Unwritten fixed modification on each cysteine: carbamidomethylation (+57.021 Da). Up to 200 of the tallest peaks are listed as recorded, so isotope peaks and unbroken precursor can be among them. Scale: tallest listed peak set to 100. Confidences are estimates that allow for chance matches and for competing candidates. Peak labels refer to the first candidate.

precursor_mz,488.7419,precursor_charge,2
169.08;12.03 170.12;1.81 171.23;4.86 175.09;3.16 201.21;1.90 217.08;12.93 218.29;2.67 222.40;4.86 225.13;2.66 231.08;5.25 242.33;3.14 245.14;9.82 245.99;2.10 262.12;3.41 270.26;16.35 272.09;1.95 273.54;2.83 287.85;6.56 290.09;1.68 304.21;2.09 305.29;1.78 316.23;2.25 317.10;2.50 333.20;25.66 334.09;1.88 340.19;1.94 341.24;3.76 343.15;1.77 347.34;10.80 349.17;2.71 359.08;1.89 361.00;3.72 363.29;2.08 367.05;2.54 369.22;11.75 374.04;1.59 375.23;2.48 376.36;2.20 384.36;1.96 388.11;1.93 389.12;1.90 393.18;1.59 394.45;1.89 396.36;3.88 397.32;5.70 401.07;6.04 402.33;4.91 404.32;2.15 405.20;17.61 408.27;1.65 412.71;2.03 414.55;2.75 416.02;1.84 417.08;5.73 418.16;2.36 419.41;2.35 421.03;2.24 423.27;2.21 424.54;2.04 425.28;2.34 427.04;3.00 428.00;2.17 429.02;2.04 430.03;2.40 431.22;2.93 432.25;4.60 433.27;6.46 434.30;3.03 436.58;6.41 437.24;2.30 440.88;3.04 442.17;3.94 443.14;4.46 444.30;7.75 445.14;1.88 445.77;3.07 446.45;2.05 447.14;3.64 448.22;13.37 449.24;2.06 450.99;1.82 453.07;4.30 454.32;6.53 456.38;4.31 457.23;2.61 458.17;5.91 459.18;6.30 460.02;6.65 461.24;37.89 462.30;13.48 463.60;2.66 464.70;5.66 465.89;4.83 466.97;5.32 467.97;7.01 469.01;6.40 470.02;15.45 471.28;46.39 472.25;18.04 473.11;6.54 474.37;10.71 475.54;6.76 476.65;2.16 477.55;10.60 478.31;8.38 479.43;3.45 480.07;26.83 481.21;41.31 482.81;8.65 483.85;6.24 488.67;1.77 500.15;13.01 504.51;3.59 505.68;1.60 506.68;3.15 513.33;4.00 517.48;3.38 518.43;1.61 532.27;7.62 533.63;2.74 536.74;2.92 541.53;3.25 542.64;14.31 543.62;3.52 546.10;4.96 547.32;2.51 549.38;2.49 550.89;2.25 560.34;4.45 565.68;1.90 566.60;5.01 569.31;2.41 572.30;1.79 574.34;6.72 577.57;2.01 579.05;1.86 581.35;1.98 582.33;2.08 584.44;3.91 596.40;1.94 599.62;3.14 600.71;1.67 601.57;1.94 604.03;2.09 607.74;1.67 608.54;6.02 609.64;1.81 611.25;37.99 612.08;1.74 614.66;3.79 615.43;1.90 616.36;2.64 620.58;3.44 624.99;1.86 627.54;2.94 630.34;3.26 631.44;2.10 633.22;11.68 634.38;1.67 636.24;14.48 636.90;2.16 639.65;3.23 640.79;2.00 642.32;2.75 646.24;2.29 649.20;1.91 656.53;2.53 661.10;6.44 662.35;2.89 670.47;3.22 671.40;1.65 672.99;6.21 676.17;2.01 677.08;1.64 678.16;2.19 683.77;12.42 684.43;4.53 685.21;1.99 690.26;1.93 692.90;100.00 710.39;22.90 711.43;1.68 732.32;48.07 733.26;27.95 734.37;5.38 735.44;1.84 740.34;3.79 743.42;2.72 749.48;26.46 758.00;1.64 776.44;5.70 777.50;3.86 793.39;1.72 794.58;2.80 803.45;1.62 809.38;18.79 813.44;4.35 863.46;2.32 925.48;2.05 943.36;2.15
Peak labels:
- 347.34: y3 +TVK
- 710.39: y6 +SLY
- 809.38: y7 +V
- 405.20: y7 2+
- 630.34: b5
- 169.08: b2-H3PO4
- 369.22: b4-H3PO4
- 532.27: b5-H3PO4
- 633.22: b6-H3PO4
- 732.32: b7-H3PO4
- 480.07: prec-H2O 2+
- 634.38: b6-H3PO4 iso1
- 711.43: y6 iso1
- 733.26: b7-H3PO4 iso1
First choice: S[Phospho]VSLYTVK (moderate)
Precursor neutral mass: 975.469 Da

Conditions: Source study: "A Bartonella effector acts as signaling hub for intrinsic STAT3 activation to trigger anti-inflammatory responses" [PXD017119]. Origin (species): Mus musculus. Sample details: strain: JAWS II; extract: TiO2 phosphopeptide enrichment. Data were collected on LTQ Orbitrap Elite. Fragments were measured at unit resolution, so match them within 0.5 m/z.